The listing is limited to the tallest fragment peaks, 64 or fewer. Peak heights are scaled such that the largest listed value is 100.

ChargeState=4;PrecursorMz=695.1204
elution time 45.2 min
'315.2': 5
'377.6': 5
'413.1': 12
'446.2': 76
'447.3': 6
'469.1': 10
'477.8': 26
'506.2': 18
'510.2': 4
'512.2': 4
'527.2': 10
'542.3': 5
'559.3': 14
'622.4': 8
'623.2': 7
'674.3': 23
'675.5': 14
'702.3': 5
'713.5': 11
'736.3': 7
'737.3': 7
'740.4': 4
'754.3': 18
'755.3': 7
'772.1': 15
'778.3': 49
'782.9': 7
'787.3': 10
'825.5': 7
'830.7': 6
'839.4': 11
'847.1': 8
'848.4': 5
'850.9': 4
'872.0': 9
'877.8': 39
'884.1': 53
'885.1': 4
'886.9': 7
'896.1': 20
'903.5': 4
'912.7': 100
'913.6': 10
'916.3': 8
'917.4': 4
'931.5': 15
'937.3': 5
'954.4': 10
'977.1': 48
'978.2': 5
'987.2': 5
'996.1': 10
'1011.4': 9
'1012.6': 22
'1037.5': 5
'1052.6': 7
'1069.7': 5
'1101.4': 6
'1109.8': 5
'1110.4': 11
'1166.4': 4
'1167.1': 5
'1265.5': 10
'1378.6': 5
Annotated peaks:
446.2  y4
559.3  y5 +L
674.3  y6 +D
787.3  y7 +I
916.3  y8 +E
778.3  y14++
884.1  y16++ +PD
912.7  y17++ +G
977.1  y18++ +E
1012.6  y19++ +A
1069.7  y20++ +N
527.2  b5
754.3  b7 +LN
825.5  b8 +A
954.4  b9 +E
477.8  b9++
1011.4  b10 +G
506.2  b10++
782.9  b15++
839.4  b16++ +I
896.1  b17++ +L
931.5  b18++ +A
996.1  b19++ +E
1052.6  b20++ +I
1110.4  b21++ +D
903.5  y17-H2O++
510.2  b5-NH3
622.4  b6-H2O
736.3  b7-H2O
737.3  b7-NH3
886.9  b17-H2O++
447.3  y4 iso1
755.3  b7 iso1
917.4  y8 iso1
Peptide call: QVIDALNAEGPDIDIILAEIDLPMAK (0.99)
Modified residues: none | Matched intensity: 73% | Bonds covered: 15 of 25 | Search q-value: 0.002 | Precursor neutral mass: 2776.452 Da | Residues whose order the peaks leave open: Q1-A5, P11-D12, I13-I15, P23-K26

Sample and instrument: Sample species: Arabidopsis thaliana. The study maps in vivo phosphorylation sites of the Arabidopsis clock protein TOC1. A Myc-tagged N-terminal portion of TOC1, wild type or a mutant (S194A, S201A, T204A), was expressed in tobacco leaves, immunoprecipitated, separated by SDS-PAGE, and gel bands were analysed by mass spectrometry. Sample conditions: material: leaf; extract: anti-Myc immunoprecipitate, SDS-PAGE gel band. Protease: trypsin. The instrument in this experiment was LTQ Orbitrap; ions were fragmented by CID. Low-resolution MS/MS; allow 0.5 m/z on fragment masses.